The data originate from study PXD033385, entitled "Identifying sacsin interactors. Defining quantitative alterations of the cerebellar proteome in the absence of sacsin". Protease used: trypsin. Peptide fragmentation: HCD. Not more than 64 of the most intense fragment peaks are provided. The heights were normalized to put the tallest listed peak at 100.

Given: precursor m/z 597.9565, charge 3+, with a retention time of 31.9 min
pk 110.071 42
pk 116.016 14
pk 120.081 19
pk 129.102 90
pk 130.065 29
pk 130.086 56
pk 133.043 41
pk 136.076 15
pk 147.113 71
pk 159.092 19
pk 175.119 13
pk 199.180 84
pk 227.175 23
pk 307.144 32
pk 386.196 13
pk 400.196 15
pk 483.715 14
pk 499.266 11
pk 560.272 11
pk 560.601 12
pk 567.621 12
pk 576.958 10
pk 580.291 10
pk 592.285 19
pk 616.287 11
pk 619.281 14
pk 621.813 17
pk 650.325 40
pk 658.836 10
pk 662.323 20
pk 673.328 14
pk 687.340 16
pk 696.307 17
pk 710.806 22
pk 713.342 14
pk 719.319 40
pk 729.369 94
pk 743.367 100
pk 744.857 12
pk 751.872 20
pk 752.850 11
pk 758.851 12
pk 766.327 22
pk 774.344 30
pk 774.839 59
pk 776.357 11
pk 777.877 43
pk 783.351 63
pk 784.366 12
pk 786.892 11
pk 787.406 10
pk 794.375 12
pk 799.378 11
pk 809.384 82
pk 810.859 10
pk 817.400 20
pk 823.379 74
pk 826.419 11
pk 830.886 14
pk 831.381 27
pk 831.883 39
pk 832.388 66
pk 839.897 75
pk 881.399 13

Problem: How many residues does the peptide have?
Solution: Residues: 14.

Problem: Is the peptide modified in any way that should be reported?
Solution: Yes, specifically carbamidomethylation on C13.

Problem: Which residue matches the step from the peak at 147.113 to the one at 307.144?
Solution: Spacing 160.031 -> cysteine (C) with carbamidomethylation, residue mass 160.031.

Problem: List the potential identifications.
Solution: LLQAERDRMEGWC[+57.0215]K - confident, 99%

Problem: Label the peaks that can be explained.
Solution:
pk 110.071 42 ?
pk 116.016 14 ?
pk 120.081 19 ?
pk 129.102 90 y1-H2O
pk 130.065 29 ?
pk 130.086 56 y1-NH3
pk 133.043 41 imm(C(cam))
pk 136.076 15 ?
pk 147.113 71 y1
pk 159.092 19 imm(W)
pk 175.119 13 ?
pk 199.180 84 a2
pk 227.175 23 b2
pk 307.144 32 y2
pk 386.196 13 ?
pk 400.196 15 ?
pk 483.715 14 y7++
pk 499.266 11 ?
pk 560.272 11 ?
pk 560.601 12 ?
pk 567.621 12 ?
pk 576.958 10 ?
pk 580.291 10 ?
pk 592.285 19 precursor-NH3+++
pk 616.287 11 ?
pk 619.281 14 y9++
pk 621.813 17 b10++
pk 650.325 40 b11++
pk 658.836 10 ?
pk 662.323 20 ?
pk 673.328 14 ?
pk 687.340 16 ?
pk 696.307 17 ?
pk 710.806 22 y11-NH3++
pk 713.342 14 ?
pk 719.319 40 y11++
pk 729.369 94 ?
pk 743.367 100 b12++
pk 744.857 12 ?
pk 751.872 20 ?
pk 752.850 11 ?
pk 758.851 12 ?
pk 766.327 22 ?
pk 774.344 30 y12-H2O++
pk 774.839 59 y12-NH3++
pk 776.357 11 ?
pk 777.877 43 ?
pk 783.351 63 y12++
pk 784.366 12 ?
pk 786.892 11 ?
pk 787.406 10 ?
pk 794.375 12 ?
pk 799.378 11 ?
pk 809.384 82 ?
pk 810.859 10 ?
pk 817.400 20 ?
pk 823.379 74 b13++
pk 826.419 11 ?
pk 830.886 14 y13-H2O++
pk 831.381 27 y13-NH3++
pk 831.883 39 y13-NH3++ isotope
pk 832.388 66 y13-NH3++ 2nd isotope
pk 839.897 75 y13++
pk 881.399 13 ?

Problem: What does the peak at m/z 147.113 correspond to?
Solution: The peak at m/z 147.113 comes from y1, that is, the last residue (K), charge 1+.

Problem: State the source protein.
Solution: Disks large-associated protein 1 (Dlgap1, Q9D415, Mus musculus), residues 814 to 827.